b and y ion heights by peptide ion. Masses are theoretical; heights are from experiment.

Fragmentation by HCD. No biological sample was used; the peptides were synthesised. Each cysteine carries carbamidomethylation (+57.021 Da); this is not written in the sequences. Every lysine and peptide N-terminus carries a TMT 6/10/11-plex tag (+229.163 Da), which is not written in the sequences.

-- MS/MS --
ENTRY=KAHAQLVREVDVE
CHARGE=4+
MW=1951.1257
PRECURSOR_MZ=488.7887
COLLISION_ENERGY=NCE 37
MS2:
148.060[18] <y1>,
247.129[2] <y2>,
265.846[1] <b3^3>,
294.218[2] <b1^2>,
329.736[5] <b2^2>,
332.211[3] <b5^3>,
369.906[1] <b6^3>,
398.266[16] <b3^2>,
433.784[8] <b4^2>,
454.963[2] <b8^3>,
497.814[6] <b5^2>,
497.977[5] <b9^3>,
531.000[5] <b10^3>,
554.356[4] <b6^2>,
569.342[100] <b11^3>,
603.890[2] <b7^2>,
853.509[1] <b11^2>

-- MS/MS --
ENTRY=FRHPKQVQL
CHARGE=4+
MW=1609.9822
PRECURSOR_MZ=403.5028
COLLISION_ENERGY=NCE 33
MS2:
132.102[13] <y1>,
224.138[2] <b3^3>,
260.160[1] <y2>,
267.173[4] <b2^2>,
335.703[20] <b3^2>,
375.575[48] <b5^3>,
412.258[1] <y8^3>,
418.261[100] <b6^3>,
451.284[34] <b7^3>,
493.970[36] <b8^3>,
533.340[7] <b2>,
626.888[2] <b6^2>,
676.422[1] <b7^2>

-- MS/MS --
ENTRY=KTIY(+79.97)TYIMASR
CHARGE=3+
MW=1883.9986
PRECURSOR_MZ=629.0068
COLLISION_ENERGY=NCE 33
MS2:
175.119[63] <y1>,
262.151[15] <y2>,
294.218[65] <b1^2>,
333.188[23] <y3>,
344.742[63] <b2^2>,
401.284[61] <b3^2>,
464.229[41] <y4>,
522.798[27] <b4^2>,
573.322[37] <b5^2>,
577.313[27] <y5>,
654.854[100] <b6^2>,
711.396[80] <b7^2>,
740.376[14] <y6>,
776.916[34] <b8^2>,
812.435[12] <b9^2>,
841.424[16] <y7>,
855.951[37] <b10^2>,
1084.453[18] <y8>,
1197.537[7] <y9>,
1298.585[9] <y10>

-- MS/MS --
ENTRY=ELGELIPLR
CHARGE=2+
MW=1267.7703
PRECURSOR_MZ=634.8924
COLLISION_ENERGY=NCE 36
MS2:
175.119[63] <y1>,
288.203[1] <y2>,
359.213[41] <b1>,
385.256[32] <y3>,
472.297[17] <b2>,
498.340[7] <y4>,
529.318[11] <b3>,
611.424[31] <y5>,
658.361[68] <b4>,
740.466[5] <y6>,
771.445[100] <b5>,
797.488[27] <y7>,
884.529[80] <b6>,
910.572[44] <y8>,
981.582[5] <b7>,
1094.666[13] <b8>

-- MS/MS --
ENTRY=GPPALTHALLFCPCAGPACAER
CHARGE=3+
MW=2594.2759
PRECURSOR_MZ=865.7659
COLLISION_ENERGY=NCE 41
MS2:
175.119[23] <y1>,
287.192[11] <b1>,
375.199[3] <y3>,
384.244[12] <b2>,
452.266[86] <b7^2>,
487.785[100] <b8^2>,
535.229[5] <y4>,
544.327[24] <b9^2>,
544.734[2] <y10^2>,
552.334[48] <b4>,
600.869[4] <b10^2>,
606.266[3] <y5>,
665.418[48] <b5>,
703.319[7] <y6>,
760.341[14] <y7>,
766.466[100] <b6>,
831.378[10] <y8>,
903.525[5] <b7>,
974.562[3] <b8>,
991.408[6] <y9>,
1087.646[1] <b9>,
1088.461[27] <y10>,
1248.492[8] <y11>,
1395.560[8] <y12>,
1508.644[3] <y13>